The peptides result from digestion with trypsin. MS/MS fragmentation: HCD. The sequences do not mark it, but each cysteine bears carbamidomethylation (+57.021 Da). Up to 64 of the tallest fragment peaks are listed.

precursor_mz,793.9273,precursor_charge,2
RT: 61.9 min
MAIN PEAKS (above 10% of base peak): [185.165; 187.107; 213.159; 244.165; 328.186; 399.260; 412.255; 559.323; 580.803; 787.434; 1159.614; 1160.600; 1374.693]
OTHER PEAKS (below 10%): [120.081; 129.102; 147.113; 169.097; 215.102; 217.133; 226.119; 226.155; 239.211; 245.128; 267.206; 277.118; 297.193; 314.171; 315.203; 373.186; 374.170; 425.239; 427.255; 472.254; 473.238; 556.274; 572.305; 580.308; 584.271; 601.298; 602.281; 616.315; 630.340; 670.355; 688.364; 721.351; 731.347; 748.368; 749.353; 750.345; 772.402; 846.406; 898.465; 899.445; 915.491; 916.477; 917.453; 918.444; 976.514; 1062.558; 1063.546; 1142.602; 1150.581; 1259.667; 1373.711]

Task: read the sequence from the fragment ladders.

The precursor at m/z 793.9273, charge 2+, has a neutral mass of 1585.840 Da.

y-ion series, C-terminus onward, starting at 19.018 (water plus a proton):
y1 147.113: +128.095 = K
y2 244.165: +97.052 = P
y3 315.203: +71.038 = A
y4 412.255: +97.052 = P
y5 559.323: +147.068 = F
y6 688.364: +129.041 = E
y7 787.434: +99.070 = V
y8 916.477: +129.043 = perhaps E
y9 1063.546: +147.069 = F
y10 1160.600: +97.054 = P
y11 1259.667: +99.067 = V
y12 1374.693: +115.026 = D
Intact peptide (MH+) less the final y ion: 212.15 = possibly L/I + V (order not shown)

b series (read from the N-terminus; start 1.007, a proton):
b2 213.159: +212.152 = possibly L/I + V (order not shown)
b3 328.186: +115.027 = D
b4 427.255: +99.069 = V

Partial sequence: {212.152}DVPF{129.043}VEFPAPK.

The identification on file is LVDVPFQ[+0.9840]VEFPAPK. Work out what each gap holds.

LV weighs 212.152, for the gap of 212.152.
Q[+0.9840] weighs 129.043, for the gap of 129.043.
Its calculated mass is 1585.839 Da, and the precursor gives 1585.840.

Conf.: near certain, 99%
Fragment ions: y1 at 147.11, y2 at 244.17, y3 at 315.20, y4 at 412.26, y5 at 559.32, y6 at 688.36, y7 at 787.43, y8 at 916.48, y9 at 1063.55, y10 at 1160.60, y10++ at 580.80, y11 at 1259.67, y11++ at 630.34, y12 at 1374.69, b2 at 213.16, b3 at 328.19, b4 at 427.26, y1-H2O at 129.10, y2-H2O at 226.16, y3-H2O at 297.19, y6-H2O at 670.36, y8-H2O at 898.47, y8-NH3 at 899.45, a2 at 185.17, a4 at 399.26, int PA at 169.10, int VD-CO at 187.11, int VD at 215.10, int PF-CO at 217.13, int PF at 245.13, int FQ[+0.9840] at 277.12, int VDV at 314.17, int PFQ[+0.9840] at 374.17, int VPFQ[+0.9840] at 473.24, int PFQ[+0.9840]VE at 602.28, int PFQ[+0.9840]VEF at 749.35, imm F at 120.08